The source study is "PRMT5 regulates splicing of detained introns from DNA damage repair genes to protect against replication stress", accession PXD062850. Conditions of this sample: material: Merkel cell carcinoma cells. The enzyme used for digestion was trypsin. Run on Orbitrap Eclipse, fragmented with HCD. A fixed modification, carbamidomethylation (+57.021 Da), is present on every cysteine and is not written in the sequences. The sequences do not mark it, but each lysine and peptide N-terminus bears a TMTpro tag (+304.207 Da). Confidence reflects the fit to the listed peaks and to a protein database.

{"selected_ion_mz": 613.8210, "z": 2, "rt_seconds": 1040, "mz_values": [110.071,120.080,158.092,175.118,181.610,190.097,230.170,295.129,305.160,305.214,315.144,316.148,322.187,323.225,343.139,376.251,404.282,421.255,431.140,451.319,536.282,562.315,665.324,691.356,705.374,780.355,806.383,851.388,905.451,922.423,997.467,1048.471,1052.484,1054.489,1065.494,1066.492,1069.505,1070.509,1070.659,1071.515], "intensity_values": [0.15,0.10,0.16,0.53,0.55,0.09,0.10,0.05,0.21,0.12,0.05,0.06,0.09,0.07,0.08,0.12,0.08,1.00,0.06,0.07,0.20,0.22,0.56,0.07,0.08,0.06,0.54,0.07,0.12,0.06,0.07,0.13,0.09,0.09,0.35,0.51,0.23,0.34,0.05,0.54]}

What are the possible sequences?
1) AADEDVFR	secure

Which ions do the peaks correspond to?
120.08 is imm F | 158.09 is y1-NH3 | 175.12 is y1 | 305.16 is y2-NH3 | 305.21 is tag ion | 322.19 is y2 | 376.25 is b1 | 421.26 is y3 | 431.14 is int(ADED) | 536.28 is y4 | 562.32 is b3 | 665.32 is y5 | 691.36 is b4 | 780.36 is y6 | 806.38 is b5 | 851.39 is y7 | 905.45 is b6

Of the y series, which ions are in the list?
y1, y2, y3, y4, y5, y6 and y7.